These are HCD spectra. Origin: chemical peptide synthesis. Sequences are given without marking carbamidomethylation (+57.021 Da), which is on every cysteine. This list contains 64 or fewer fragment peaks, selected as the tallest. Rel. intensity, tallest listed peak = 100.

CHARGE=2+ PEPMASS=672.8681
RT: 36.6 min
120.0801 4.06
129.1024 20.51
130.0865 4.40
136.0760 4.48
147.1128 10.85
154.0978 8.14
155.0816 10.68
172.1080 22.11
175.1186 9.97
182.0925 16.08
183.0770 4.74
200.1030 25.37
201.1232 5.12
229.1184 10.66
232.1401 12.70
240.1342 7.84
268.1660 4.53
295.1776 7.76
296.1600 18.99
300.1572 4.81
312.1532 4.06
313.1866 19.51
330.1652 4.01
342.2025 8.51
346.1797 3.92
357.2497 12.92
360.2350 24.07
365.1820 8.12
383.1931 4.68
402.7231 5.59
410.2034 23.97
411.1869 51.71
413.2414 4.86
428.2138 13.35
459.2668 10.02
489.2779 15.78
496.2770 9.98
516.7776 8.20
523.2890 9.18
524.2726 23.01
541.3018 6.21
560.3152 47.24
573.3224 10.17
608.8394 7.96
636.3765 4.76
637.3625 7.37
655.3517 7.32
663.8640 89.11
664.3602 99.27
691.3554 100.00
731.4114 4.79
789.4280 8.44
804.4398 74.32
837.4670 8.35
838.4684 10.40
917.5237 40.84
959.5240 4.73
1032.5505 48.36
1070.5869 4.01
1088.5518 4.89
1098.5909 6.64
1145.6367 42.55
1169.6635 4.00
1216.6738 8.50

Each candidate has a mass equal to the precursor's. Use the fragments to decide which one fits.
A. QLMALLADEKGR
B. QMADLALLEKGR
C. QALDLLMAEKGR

C fits best. Matched b and y ions stand at 6 for A, 6 for B and 21 for C.

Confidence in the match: near certain
Assigned peaks:
ion	m/z
a2	172.1080
y1	175.1186
b2-H2O	182.0925
b2-NH3	183.0770
b2	200.1030
int. LD-CO	201.1232
int. LD	229.1184
y2	232.1401
b3-H2O	295.1776
b3-NH3	296.1600
int. ALD	300.1572
b3	313.1866
int. LDL	342.2025
y6++	346.1797
y3	360.2350
y7++	402.7231
b4-H2O	410.2034
b4-NH3	411.1869
int. ALDL	413.2414
b4	428.2138
y8++	459.2668
y4	489.2779
y9++	516.7776
b5-H2O	523.2890
b5-NH3	524.2726
b5	541.3018
y5	560.3152
y10++	573.3224
y11++	608.8394
b6-H2O	636.3765
prec-H2O++	663.8640
prec-NH3++	664.3602
y6	691.3554
y7	804.4398
y8	917.5237
y9	1032.5505
y10	1145.6367
y11	1216.6738